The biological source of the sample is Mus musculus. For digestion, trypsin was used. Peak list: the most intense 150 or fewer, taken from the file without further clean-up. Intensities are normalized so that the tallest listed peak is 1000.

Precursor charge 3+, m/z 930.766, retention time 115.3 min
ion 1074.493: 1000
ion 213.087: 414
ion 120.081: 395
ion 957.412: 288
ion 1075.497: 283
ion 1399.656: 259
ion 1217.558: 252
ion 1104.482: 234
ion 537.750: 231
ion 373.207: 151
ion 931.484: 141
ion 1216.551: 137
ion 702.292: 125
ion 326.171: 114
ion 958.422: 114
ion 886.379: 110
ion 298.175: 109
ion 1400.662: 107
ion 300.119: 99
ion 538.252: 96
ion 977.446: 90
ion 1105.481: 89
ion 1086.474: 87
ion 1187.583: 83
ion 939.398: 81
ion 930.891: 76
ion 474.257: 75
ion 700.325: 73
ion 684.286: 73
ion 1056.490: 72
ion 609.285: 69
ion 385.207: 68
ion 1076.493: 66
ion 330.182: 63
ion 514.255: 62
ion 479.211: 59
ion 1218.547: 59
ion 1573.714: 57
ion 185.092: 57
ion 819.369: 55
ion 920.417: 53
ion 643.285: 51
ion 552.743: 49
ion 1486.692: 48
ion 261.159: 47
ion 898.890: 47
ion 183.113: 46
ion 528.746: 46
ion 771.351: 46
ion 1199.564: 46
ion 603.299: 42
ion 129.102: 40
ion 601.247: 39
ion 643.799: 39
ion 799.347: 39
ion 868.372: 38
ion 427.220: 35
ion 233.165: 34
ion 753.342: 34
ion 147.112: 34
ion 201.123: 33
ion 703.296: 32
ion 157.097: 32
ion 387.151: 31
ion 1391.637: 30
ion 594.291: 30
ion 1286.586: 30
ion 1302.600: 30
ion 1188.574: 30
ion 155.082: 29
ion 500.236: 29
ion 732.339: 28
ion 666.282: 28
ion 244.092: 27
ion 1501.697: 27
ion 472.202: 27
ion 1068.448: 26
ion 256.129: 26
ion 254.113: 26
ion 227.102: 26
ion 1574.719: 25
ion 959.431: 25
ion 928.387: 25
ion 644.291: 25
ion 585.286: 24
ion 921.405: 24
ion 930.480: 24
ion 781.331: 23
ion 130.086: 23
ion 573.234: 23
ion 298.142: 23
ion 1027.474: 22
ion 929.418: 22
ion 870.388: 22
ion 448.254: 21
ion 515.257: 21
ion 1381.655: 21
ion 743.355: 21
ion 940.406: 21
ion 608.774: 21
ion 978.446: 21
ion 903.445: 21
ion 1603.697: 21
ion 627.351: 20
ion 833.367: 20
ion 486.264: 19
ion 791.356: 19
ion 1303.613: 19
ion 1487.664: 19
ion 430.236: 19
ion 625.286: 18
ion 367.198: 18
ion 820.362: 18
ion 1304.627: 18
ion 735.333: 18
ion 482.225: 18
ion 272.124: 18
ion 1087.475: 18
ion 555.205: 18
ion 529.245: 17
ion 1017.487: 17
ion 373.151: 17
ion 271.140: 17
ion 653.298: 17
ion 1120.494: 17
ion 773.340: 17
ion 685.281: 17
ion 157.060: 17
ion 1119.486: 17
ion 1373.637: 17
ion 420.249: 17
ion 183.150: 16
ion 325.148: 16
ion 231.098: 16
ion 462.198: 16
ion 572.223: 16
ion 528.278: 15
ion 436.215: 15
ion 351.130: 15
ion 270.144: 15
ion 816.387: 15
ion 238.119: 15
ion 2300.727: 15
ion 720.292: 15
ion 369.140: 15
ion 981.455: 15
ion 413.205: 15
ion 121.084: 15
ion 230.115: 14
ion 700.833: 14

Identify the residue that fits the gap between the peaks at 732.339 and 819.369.
Observed 87.030, residue mass 87.032, matched to serine (S).

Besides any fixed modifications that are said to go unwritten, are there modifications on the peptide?
No modification to report.

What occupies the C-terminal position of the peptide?
K = lysine.

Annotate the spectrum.
ion	m/z
y1 +K	147.11
y3 +PE	373.21
y4 +T	474.26
y5 +E	603.30
y6 +E	732.34
y7 +S	819.37
y8 +T	920.42
y9 +G	977.45
y10 +P	1074.49
y10^2	537.75
y11 +I	1187.58
y11^2	594.29
y12 +D	1302.60
y13 +P	1399.66
y14 +S	1486.69
y15 +S	1573.71
b2 +SP	185.09
b3 +S	272.12
b4 +L	385.21
b5 +E	514.26
b6 +E	643.29
b8 +GA	771.35
b9 +D	886.38
b10 +A	957.41
b11 +F	1104.48
b12 +I	1217.56
b14 +SS	1391.64
b16 +PD	1603.70
y1-H2O	129.10
y1-NH3	130.09
y5-H2O	585.29
y10-H2O	1056.49
y10-H2O^2	528.75
y13-H2O	1381.66
y14-NH3^2	735.33
b3-H2O	254.11
b4-H2O	367.20
b6-H2O	625.29
b8-H2O	753.34
b9-H2O	868.37
b10-H2O	939.40
b11-H2O	1086.47
b12-H2O	1199.56
b13-H2O	1286.59
b14-H2O	1373.64
a2	157.10
a8	743.36
a10	929.42
a11	1076.49
internal PG	155.08
internal SL-H2O	183.11
internal SL	201.12
internal PD	213.09
internal PE	227.10
internal ET	231.10
internal FI-CO	233.17
internal PGT-H2O	238.12
internal GAD	244.09
internal PGT	256.13
internal FI	261.16
internal PSL	298.18
internal SPD	300.12
internal PDI	326.17
internal EEGA	387.15
internal SPDI	413.21
internal PSLE	427.22
internal PGTSE	472.20
internal PGTSEE	601.25
F immonium	120.08
F immonium iso1	121.08
b5 iso1	515.26
y10-H2O^2 iso1	529.25
y10^2 iso1	538.25
b6 iso1	644.29
b10-H2O iso1	940.41
b10 iso1	958.42
b10 iso2	959.43
y9 iso1	978.45
y10 iso1	1075.50
b11-H2O iso1	1087.48
b11 iso1	1105.48
y12 iso1	1303.61
y12 iso2	1304.63
y13 iso1	1400.66
y15 iso1	1574.72

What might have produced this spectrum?
1. SPSLEEGADAFISSPDIPGTSEETPEK (0.99)

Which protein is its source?
Large neutral amino acids transporter small subunit 3 (Slc43a1, Q8BSM7), residues 265 to 291.

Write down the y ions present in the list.
y1, y3, y4, y5, y6, y7, y8, y9, y10, y11, y12, y13, y14 and y15.

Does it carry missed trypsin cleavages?
None were missed.